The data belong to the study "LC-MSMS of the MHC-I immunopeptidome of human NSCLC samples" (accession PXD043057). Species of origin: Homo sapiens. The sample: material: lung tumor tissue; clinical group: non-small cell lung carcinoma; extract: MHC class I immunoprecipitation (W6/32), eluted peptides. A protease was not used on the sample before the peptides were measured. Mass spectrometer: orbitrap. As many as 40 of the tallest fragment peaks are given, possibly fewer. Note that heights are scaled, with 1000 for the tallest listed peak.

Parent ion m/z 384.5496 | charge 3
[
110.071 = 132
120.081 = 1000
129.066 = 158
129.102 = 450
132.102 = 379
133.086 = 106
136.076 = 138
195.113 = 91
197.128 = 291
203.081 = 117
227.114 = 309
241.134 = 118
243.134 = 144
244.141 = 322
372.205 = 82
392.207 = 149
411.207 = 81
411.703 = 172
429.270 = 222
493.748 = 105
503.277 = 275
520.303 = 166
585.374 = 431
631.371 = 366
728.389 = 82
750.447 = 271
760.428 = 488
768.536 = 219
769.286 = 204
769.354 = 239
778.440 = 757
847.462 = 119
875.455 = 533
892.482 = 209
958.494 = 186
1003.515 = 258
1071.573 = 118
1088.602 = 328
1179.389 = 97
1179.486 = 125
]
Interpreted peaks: 120.08 (imm. F), 132.10 (y1), 227.11 (b2-NH3), 243.13 (y2-NH3), 244.14 (b2), 503.28 (b4), 631.37 (b5), 750.45 (a6), 760.43 (b6-H2O), 778.44 (b6), 875.46 (b7-NH3), 892.48 (b7), 1003.52 (b8-NH3)
Peptide candidates:
1. SRMKKFNQL | 0.99
Elemental formula: C50H86N16O13S; Monoisotopic mass: 1150.6281 Da; Precursor mass error: -1.0 ppm; Bonds covered: 6 of 8; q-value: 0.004; From protein: E3 ubiquitin-protein ligase SHPRH (SHPRH, Q149N8); Species: Homo sapiens; Measured neutral mass: 1150.627 Da